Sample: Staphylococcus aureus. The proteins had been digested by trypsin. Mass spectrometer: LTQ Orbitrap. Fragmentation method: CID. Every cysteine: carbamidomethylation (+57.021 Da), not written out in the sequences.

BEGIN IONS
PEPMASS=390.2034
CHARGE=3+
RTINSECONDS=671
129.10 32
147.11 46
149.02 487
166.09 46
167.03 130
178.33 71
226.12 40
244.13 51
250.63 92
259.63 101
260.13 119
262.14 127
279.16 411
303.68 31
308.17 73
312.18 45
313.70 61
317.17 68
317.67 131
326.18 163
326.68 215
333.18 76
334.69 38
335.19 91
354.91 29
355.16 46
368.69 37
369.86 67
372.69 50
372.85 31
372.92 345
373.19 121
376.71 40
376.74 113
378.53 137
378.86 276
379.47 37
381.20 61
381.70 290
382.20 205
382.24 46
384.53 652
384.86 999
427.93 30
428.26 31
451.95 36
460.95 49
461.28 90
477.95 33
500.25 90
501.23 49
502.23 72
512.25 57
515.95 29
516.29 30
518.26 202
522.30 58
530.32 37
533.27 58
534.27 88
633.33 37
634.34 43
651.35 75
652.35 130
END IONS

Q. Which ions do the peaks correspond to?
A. {"y(1)": 147.11, "y(2)": 262.14, "y(3)": 333.18, "y(5)": 518.26, "y(5)++": 259.63, "b(5)": 522.30, "b(6)": 651.35, "b(6)++": 326.18, "y(1)-H2O": 129.10, "y(2)-H2O": 244.13, "y(5)-H2O": 500.25, "y(5)-NH3": 501.23, "y(5)-H2O++": 250.63, "b(6)-H2O": 633.33, "b(6)-H2O++": 317.17, "b(7)-H2O++": 381.20}

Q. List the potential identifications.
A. AVHLTEQGADK, probability 99%